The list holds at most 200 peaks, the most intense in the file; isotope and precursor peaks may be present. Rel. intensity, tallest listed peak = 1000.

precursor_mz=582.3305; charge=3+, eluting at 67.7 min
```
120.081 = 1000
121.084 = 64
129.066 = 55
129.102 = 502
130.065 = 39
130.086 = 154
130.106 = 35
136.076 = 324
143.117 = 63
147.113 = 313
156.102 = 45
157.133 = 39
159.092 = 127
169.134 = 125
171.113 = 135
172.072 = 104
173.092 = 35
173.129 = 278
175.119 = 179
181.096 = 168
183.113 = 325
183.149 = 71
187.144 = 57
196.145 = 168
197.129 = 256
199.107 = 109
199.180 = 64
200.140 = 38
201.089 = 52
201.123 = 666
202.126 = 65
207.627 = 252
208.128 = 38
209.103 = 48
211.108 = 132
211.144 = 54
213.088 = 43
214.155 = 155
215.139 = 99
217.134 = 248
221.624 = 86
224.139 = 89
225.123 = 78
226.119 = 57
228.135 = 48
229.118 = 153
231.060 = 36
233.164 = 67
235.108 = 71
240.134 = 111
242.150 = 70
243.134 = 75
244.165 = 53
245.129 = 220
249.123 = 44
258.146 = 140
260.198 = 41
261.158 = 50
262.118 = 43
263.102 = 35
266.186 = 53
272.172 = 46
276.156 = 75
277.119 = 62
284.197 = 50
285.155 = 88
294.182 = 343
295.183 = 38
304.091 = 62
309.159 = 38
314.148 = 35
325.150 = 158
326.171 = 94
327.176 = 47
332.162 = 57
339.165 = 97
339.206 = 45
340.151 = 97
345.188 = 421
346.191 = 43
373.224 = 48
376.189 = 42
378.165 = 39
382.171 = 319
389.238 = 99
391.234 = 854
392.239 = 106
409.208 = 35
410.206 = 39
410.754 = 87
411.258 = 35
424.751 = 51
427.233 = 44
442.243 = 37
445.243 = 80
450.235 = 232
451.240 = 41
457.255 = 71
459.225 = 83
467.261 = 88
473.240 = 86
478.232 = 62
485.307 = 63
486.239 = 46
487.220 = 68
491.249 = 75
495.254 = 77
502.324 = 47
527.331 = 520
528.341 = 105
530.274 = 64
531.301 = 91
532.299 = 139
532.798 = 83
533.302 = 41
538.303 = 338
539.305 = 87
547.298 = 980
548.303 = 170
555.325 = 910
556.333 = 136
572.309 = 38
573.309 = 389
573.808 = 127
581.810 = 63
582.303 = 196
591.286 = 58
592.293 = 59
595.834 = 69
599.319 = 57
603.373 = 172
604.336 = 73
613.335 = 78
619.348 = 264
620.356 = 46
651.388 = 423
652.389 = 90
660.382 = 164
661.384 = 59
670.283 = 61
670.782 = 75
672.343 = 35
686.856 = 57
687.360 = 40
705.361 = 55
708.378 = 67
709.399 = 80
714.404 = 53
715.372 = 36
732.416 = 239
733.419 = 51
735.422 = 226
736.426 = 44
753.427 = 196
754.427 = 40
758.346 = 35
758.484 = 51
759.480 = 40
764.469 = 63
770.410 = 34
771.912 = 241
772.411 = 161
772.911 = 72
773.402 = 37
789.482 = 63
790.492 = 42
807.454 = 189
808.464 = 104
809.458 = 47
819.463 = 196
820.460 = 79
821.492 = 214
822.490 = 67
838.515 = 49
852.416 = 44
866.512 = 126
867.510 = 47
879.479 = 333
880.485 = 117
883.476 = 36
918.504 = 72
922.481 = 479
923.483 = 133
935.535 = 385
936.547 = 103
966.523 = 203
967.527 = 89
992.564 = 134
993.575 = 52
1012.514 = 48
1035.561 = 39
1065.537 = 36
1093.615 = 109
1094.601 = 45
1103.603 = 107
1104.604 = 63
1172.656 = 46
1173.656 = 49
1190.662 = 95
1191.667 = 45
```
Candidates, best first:
  RSTPIPTLFETLIQ[Deamidated]K (confidence 99%)
PTMs: deamidation on Q14
Share of listed intensity explained: 29%
Backbone bonds with an ion: 12 of 14
Neutral mass: 1743.970 Da
Order not fixed by the main ion series: R1-T3
Annotation:
mz,ion
120.081,immonium F
121.084,immonium F M+1
129.102,y(1)-18
130.086,y(1)-17
130.106,y(1)-18 M+1
147.113,y(1)
221.624,b(4)^2
258.146,y(2)-18
276.156,y(2)
345.188,b(3)
346.191,b(3) M+1
378.165,internal-FET
389.238,y(3)
424.751,b(8)-18^2
442.243,b(4)
491.249,internal-TLFE
502.324,y(4)
527.331,a(5)
538.303,b(5)-17
539.305,b(5)-17 M+1
555.325,b(5)
556.333,b(5) M+1
595.834,y(10)^2
603.373,y(5)
613.335,b(11)-18^2
714.404,y(6)-18
732.416,y(6)
733.419,y(6) M+1
735.422,b(13)^2
753.427,b(7)
754.427,b(7) M+1
838.515,a(8)
866.512,b(8)
867.510,b(8) M+1
879.479,y(7)
880.485,y(7) M+1
992.564,y(8)
993.575,y(8) M+1
1093.615,y(9)
1172.656,y(10)-18
1173.656,y(10)-17
1190.662,y(10)
1191.667,y(10) M+1

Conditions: The sample is from Maribacter sp. MAR_2009_72. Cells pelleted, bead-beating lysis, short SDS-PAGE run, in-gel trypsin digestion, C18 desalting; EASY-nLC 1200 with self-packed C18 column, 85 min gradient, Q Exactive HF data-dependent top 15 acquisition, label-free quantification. The sample: strain: MAR_2009_72 (DSM 29384); material: cells; medium: HaHa_100V with 0.3 g/L casamino acids; treatment: galactose; dose: 2 g/L; time: harvest at OD600 0.25. The proteins had been digested by trypsin. Recorded with HCD fragmentation (instrument: Q Exactive HF).